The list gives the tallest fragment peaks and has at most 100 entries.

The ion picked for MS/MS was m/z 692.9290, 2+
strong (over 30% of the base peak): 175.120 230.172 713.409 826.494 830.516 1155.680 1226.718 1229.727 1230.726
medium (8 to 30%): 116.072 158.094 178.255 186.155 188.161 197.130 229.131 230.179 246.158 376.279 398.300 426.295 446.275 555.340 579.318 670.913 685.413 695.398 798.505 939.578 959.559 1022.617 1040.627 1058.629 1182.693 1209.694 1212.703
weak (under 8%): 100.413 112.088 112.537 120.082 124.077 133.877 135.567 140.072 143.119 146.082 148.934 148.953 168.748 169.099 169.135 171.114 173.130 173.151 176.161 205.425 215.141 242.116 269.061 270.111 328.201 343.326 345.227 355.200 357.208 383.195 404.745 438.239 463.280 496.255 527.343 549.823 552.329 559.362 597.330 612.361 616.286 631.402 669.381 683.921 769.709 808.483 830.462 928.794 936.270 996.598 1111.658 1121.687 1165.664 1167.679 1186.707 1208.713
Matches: {"[+229.1629]-PVEGTILTVAR": 0.99}
Modified residues: a TMT 6/10/11-plex tag on the N-terminus
Formula: C59[13C]4H110N15[15N]O18
Cleavages seen: 10 of 10
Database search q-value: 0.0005
Observed mass: 1383.843 Da
Order not fixed by the main ion series: none
Fragment assignments: 112.088 = imm R-NH3 | 143.119 = int VA-CO | 158.094 = y1-NH3 | 171.114 = int VA | 175.120 = y1 | 197.130 = int TI-H2O | 215.141 = int TI | 229.131 = y2-NH3 | 230.172 = tag ion | 246.158 = y2 | 328.201 = y3-NH3 | 345.227 = y3 | 398.300 = a2 | 426.295 = b2 | 446.275 = y4 | 527.343 = a3 | 555.340 = b3 | 559.362 = y5 | 612.361 = b4 | 683.921 = p-H2O^2+ | 685.413 = a5 | 695.398 = b5-H2O | 713.409 = b5 | 808.483 = b6-H2O | 826.494 = b6 | 830.516 = y8 | 939.578 = b7 | 959.559 = y9 | 1022.617 = b8-H2O | 1040.627 = b8 | 1058.629 = y10 | 1121.687 = b9-H2O

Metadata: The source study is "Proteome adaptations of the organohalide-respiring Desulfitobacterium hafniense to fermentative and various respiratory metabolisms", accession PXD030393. Sample organism: Desulfitobacterium hafniense DCB-2. Sample details: strain: DCB-2; material: cells; extract: OFF-Gel peptide fraction; fraction: 06. Proteolysis was carried out with trypsin. MS instrument: Orbitrap Fusion Lumos | fragmentation: HCD.